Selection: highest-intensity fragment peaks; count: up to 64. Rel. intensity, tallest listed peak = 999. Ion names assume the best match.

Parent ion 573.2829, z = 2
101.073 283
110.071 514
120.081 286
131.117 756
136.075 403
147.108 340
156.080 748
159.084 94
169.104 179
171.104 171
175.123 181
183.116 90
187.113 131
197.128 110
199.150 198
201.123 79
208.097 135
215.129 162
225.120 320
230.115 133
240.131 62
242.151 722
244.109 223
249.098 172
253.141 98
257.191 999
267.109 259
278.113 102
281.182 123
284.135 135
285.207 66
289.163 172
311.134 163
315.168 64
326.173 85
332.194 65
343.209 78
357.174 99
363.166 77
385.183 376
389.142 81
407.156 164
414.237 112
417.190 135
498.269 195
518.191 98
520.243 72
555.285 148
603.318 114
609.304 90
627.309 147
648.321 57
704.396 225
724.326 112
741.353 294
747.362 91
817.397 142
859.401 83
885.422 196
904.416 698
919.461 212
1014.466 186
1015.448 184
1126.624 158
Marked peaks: 110.071 immonium H, 136.075 immonium Y, 225.120 b(2)-NH3, 242.151 b(2), 267.109 y(2)-NH3, 284.135 y(2), 357.174 NEL internal, 385.183 y(3), 407.156 YNE internal, 498.269 y(4), 520.243 YNEL internal, 609.304 y(5)-H2O, 627.309 y(5), 724.326 y(6)-NH3, 741.353 y(6), 904.416 y(7), 1014.466 y(8)-H2O, 1015.448 y(8)-NH3
Assignment: LQYNELTQH, probability 0.99
Mods: none
Elemental formula: C50H76N14O17
Calculated mass: 1144.5513 Da
Bonds covered: 6 of 8
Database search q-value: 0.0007
Precursor neutral mass: 1144.551 Da
Cleavage: one end was not made by the enzyme

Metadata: The proteins underwent trypsin digestion.